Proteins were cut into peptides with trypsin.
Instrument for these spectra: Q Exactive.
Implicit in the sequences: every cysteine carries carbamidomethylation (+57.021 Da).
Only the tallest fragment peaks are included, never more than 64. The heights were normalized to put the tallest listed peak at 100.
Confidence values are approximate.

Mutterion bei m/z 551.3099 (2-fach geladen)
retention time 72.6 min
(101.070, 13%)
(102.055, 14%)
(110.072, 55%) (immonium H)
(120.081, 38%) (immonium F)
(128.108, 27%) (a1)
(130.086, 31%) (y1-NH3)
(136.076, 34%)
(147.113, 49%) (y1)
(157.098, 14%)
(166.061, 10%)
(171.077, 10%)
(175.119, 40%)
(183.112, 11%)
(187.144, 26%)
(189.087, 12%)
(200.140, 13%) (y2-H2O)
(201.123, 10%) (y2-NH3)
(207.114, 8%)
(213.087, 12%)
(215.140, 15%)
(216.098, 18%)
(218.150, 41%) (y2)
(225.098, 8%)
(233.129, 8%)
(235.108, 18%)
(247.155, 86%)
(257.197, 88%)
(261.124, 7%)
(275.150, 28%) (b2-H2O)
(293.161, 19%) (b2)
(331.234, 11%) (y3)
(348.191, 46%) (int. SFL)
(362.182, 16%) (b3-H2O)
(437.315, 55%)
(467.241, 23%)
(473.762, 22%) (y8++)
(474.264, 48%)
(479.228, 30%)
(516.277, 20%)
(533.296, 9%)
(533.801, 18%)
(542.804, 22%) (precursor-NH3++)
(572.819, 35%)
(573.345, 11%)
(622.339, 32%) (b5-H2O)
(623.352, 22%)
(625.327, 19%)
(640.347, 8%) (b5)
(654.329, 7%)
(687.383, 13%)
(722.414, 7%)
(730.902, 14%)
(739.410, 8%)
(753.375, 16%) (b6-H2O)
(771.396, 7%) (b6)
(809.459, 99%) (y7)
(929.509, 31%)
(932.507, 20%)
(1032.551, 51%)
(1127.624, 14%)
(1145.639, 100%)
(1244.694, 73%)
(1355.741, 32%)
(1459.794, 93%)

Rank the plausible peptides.
#1 [Acetyl]-LHSFLMIAK, probability 85%
#2 anything else, probability 15%

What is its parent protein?
Cytosol aminopeptidase (S-Lap4, Q95R35), residues 246 to 254.

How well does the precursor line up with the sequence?
Calculation gives m/z 551.3099, hence an error of 0.0 ppm.

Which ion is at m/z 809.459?
Peak m/z 809.459 -> y7: the last 7 residues (SFLMIAK), charge 1+.